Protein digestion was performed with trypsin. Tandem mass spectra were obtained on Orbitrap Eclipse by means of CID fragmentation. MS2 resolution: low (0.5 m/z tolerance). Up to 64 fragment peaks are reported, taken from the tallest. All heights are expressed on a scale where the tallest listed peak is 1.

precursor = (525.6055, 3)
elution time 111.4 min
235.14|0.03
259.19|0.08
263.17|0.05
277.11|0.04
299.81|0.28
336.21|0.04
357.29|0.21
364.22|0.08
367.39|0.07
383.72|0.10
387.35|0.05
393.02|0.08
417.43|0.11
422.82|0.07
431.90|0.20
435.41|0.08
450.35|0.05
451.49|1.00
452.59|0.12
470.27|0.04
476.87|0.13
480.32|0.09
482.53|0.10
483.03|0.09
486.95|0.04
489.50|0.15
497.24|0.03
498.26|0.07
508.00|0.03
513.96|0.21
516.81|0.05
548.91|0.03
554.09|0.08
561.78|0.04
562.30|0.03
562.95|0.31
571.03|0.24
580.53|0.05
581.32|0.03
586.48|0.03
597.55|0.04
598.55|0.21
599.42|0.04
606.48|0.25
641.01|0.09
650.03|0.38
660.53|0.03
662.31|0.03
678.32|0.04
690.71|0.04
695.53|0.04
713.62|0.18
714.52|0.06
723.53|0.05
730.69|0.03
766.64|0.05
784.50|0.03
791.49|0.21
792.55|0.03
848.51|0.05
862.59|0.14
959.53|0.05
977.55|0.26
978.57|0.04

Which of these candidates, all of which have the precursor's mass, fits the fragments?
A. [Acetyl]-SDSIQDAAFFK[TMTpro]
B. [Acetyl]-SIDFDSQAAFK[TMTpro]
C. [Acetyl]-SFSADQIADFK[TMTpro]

C.

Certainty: 99%
Peak identities: 451.49 is y1, 650.03 is y9^2+, 562.95 is b10^2+, 299.81 is y2^2+, 977.55 is b9, 606.48 is y8^2+, 571.03 is y7^2+, 791.49 is b7, 598.55 is y2, 357.29 is y3^2+, 431.90 is b8^2+, 713.62 is y3, 489.50 is b9^2+, 862.59 is b8, 452.59 is y1 isotope, 480.32 is b9-H2O^2+, 641.01 is y9-H2O^2+, 364.22 is b3, 259.19 is b2-H2O, 393.02 is y4^2+, 554.09 is b10-H2O^2+, 435.41 is b4, 387.35 is b7-H2O^2+, 580.53 is y2-H2O, 723.53 is y10^2+, 959.53 is b9-H2O, 766.64 is y4-H2O, 599.42 is y2 isotope, 695.53 is y3-H2O, 678.32 is b6, 336.21 is a3, 978.57 is b9 isotope, 792.55 is b7 isotope, 784.50 is y4